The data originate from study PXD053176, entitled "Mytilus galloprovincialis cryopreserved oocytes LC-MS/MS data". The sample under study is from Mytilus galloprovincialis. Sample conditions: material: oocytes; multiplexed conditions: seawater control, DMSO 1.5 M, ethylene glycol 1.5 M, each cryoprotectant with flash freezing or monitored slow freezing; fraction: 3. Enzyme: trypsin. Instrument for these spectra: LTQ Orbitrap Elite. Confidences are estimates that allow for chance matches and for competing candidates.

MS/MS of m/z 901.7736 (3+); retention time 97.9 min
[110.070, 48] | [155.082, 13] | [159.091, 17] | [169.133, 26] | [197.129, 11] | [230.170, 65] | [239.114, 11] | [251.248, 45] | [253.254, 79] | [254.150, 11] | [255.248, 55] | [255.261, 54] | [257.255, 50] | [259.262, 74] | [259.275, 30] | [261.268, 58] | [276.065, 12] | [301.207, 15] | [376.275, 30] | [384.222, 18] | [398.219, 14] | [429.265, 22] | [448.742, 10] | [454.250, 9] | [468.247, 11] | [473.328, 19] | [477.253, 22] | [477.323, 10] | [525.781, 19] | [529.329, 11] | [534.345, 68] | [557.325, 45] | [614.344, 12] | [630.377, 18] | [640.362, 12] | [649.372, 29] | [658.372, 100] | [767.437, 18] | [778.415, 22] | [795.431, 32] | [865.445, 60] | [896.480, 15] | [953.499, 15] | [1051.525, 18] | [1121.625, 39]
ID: (+229.16)-AQQTHTGPVLDC(+57.02)DWSEDGTK(+229.16) [secure, 99%]
Mods: a TMT 6/10/11-plex tag on the N-terminus, carbamidomethylation on C12 and a TMT 6/10/11-plex tag on K20
Molecular formula: C109[13C]8H181N29[15N]2O40S
Backbone bonds with an ion: 15 of 19
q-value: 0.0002
Measured neutral mass: 2702.299 Da
Peak assignments:
m/z 376.275: y1
m/z 477.323: y2
m/z 534.345: y3
m/z 649.372: y4
m/z 778.415: y5
m/z 865.445: y6
m/z 1051.525: y7
m/z 301.207: b1
m/z 429.265: b2
m/z 557.325: b3
m/z 658.372: b4
m/z 795.431: b5
m/z 398.219: b5++
m/z 896.480: b6
m/z 448.742: b6++
m/z 953.499: b7
m/z 477.253: b7++
m/z 525.781: b8++
m/z 640.362: b4-H2O
m/z 468.247: b7-H2O++
m/z 529.329: a3
m/z 630.377: a4
m/z 767.437: a5
m/z 155.082: internal-GP
m/z 169.133: internal-PV-CO
m/z 197.129: internal-PV
m/z 239.114: internal-TH
m/z 254.150: internal-GPV
m/z 276.065: internal-DC(+57.02)
m/z 110.070: imm(H)
m/z 159.091: imm(W)
m/z 230.170: whole tag